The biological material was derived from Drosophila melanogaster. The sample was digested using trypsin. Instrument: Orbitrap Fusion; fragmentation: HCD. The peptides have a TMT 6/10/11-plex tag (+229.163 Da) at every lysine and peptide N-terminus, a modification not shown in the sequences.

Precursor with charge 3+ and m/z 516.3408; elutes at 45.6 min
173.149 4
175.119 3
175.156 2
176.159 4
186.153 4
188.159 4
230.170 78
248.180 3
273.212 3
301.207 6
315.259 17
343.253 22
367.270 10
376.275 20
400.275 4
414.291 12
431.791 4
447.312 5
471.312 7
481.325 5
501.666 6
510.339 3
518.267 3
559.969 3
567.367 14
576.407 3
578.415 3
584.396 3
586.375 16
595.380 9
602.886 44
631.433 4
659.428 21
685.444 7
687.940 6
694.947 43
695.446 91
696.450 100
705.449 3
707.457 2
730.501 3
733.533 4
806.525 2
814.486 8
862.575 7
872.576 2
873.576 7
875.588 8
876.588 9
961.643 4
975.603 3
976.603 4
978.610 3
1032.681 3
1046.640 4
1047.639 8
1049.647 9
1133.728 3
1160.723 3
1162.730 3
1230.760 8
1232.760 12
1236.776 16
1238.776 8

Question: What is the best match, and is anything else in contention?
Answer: {"IATAVEKK": "firm, 99%"}

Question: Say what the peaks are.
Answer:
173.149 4 ?
175.119 3 ?
175.156 2 ?
176.159 4 ?
186.153 4 ?
188.159 4 ?
230.170 78 whole tag
248.180 3 ?
273.212 3 ?
301.207 6 ?
315.259 17 a1
343.253 22 b1
367.270 10 y2^2
376.275 20 y1
400.275 4 ?
414.291 12 b2
431.791 4 y3^2
447.312 5 ?
471.312 7 ?
481.325 5 y4^2
501.666 6 ?
510.339 3 p-H2O^3
518.267 3 ?
559.969 3 ?
567.367 14 y6^2
576.407 3 ?
578.415 3 ?
584.396 3 ?
586.375 16 b4
595.380 9 ?
602.886 44 y7^2
631.433 4 ?
659.428 21 ?
685.444 7 b5
687.940 6 ?
694.947 43 ?
695.446 91 ?
696.450 100 ?
705.449 3 ?
707.457 2 ?
730.501 3 ?
733.533 4 y2
806.525 2 ?
814.486 8 b6
862.575 7 y3
872.576 2 ?
873.576 7 ?
875.588 8 ?
876.588 9 ?
961.643 4 y4
975.603 3 ?
976.603 4 ?
978.610 3 ?
1032.681 3 y5
1046.640 4 ?
1047.639 8 ?
1049.647 9 ?
1133.728 3 y6
1160.723 3 ?
1162.730 3 ?
1230.760 8 ?
1232.760 12 ?
1236.776 16 ?
1238.776 8 ?